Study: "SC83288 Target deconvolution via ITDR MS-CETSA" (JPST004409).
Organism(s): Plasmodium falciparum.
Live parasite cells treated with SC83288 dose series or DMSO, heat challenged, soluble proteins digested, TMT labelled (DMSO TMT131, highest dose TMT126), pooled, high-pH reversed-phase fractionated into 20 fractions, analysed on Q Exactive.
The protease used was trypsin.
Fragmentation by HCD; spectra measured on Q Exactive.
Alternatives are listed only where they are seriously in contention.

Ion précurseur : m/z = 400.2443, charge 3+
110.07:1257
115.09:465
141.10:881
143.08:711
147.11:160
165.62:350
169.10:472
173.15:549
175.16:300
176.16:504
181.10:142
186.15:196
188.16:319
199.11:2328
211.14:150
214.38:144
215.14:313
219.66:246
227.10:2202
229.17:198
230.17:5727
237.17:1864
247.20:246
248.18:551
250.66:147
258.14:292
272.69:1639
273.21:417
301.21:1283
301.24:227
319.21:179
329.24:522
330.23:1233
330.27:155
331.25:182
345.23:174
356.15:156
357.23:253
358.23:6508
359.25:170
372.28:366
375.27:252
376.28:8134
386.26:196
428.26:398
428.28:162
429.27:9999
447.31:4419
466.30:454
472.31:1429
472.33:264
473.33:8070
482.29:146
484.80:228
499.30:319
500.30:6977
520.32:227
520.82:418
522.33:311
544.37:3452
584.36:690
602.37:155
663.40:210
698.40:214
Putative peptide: [+229.1629]-QAAPEPK[+229.1629], 99%
PTMs: a TMT 6/10/11-plex tag on the N-terminus and a TMT 6/10/11-plex tag on K7; Molecular formula: C48[13C]8H93N11[15N]2O15; Calculated monoisotopic mass: 1197.7123 Da; Precursor error: -1.0 ppm; Explained intensity: 72%; Cleavages seen: 6 of 6; Protein's organism: Plasmodium falciparum; Precursor neutral mass: 1197.711 Da; Order taken from the database: none
Ion assignments:
| m/z | ion |
|---|---|
| 376.28 | y1 |
| 473.33 | y2 |
| 237.17 | y2 2+ |
| 602.37 | y3 |
| 358.23 | b1 |
| 429.27 | b2 |
| 500.30 | b3 |
| 359.25 | y1-NH3 |
| 584.36 | y3-H2O |
| 482.29 | b3-H2O |
| 330.23 | a1 |
| 472.31 | a3 |
| 115.09 | int(AA-CO) |
| 141.10 | int(AP-CO) |
| 143.08 | int(AA) |
| 169.10 | int(AP) |
| 199.11 | int(PE-CO) |
| 227.10 | int(PE) |
| 230.17 | intact tag |